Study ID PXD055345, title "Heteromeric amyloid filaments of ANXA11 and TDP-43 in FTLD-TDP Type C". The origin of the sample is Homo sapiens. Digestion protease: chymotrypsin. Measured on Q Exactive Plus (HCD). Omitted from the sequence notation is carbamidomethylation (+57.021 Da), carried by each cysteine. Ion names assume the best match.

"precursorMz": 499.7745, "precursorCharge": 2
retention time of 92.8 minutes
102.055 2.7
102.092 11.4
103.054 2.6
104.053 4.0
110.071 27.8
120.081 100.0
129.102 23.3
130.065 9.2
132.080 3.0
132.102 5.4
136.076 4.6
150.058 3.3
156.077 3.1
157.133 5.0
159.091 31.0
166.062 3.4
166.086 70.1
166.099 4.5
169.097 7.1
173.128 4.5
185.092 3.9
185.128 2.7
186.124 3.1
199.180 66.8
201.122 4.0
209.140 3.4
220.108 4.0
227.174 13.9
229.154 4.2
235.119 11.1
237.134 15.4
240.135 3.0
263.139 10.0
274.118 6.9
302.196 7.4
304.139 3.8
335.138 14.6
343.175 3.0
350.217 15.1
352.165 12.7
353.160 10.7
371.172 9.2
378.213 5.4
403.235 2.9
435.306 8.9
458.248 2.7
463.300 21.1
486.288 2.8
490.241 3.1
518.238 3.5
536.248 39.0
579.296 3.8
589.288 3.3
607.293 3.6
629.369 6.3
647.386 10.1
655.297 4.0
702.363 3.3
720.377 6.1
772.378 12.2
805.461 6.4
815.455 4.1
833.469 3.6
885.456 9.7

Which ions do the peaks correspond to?
110.07  imm(H)
120.08  imm(F)
159.09  imm(W)
166.09  y1
185.09  int PS
199.18  a2
209.14  int VH-CO
227.17  b2
235.12  int HP
237.13  int VH
274.12  int SW
350.22  int IVH
352.17  y2
353.16  int PSW-H2O
371.17  int PSW
435.31  a4
463.30  b4
518.24  y4-H2O
536.25  y4
629.37  b6-H2O
647.39  b6
655.30  y5-H2O
772.38  y6
815.46  b7-H2O
833.47  b7
885.46  y7

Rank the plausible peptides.
IIVHPSWF (prob. 99%)